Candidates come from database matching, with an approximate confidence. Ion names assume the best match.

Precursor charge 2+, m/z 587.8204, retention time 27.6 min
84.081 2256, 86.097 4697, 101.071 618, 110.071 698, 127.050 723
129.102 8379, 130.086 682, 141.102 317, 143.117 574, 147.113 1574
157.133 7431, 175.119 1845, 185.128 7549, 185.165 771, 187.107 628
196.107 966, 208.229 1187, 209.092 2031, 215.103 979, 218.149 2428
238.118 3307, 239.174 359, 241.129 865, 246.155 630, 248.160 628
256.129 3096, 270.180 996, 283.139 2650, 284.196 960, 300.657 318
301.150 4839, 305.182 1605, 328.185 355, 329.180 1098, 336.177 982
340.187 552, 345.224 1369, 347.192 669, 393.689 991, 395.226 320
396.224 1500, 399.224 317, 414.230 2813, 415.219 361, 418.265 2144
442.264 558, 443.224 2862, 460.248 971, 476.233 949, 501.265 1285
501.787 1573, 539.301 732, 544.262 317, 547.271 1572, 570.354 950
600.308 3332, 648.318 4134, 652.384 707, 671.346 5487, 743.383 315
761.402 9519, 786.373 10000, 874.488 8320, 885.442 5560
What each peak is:
761.402  y7
129.102  y1-H2O
874.488  y8
301.150  b2
86.097  immonium L/I
648.318  y6
414.230  b3
283.139  b2-H2O
218.149  y2
84.081  immonium K-NH3
147.113  y1
547.271  y5
396.224  b3-H2O
329.180  y3-H2O
476.233  y4
130.086  y1-NH3
347.192  y3
415.219  int LTAE
Leading candidate: D[Carbamidomethyl]KILTAEEAK
How sure: 45%
Alternative assignments: [Carbamidomethyl]-DKILTAEEAK [25%]
These differ only in where the modification sits.
Measured neutral mass: 1173.626 Da

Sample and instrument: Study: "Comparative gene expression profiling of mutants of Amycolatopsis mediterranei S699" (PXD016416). The sample originates from Amycolatopsis mediterranei S699. Sample conditions: material: cells. Enzymatic digestion was performed using trypsin. Instrument: Q Exactive.